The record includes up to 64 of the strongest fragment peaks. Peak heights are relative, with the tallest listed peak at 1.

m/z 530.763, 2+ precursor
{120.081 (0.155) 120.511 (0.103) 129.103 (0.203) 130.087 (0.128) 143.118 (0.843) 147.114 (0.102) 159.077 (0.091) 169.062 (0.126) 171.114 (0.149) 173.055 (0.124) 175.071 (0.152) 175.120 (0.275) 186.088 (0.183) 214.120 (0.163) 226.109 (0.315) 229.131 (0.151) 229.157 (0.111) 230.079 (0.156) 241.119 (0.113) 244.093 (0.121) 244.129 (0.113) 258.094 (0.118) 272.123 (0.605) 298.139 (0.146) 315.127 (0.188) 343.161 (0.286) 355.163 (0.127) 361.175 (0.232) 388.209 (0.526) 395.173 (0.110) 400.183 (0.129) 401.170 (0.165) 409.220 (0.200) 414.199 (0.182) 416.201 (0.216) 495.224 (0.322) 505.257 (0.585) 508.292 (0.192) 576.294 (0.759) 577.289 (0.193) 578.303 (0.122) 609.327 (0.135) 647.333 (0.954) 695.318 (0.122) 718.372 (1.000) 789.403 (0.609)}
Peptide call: GDVAAAAGC[+57.0215]LR - confident
Mods: carbamidomethylation on C9 | Calculated monoisotopic mass: 1059.5131 Da | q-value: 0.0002 | Protein: Aldehyde dehydrogenase (AO090023000467, Q2UHF6) | Residues: 116-126 | Organism: Aspergillus oryzae | Precursor neutral mass: 1059.511 Da
Explained peaks: 718.372 = y(7), 647.333 = y(6), 143.118 = internal VA-CO, 576.294 = y(5), 789.403 = y(8), 272.123 = b(3), 505.257 = y(4), 343.161 = b(4), 175.120 = y(1), 414.199 = b(5), 214.120 = internal AAA, 171.114 = internal VA, 173.055 = b(2), 244.129 = a(3)

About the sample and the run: The study's record names Lathyrus oleraceus and Aspergillus oryzae RIB40. The protease used was trypsin. MS used: Orbitrap Exploris 480.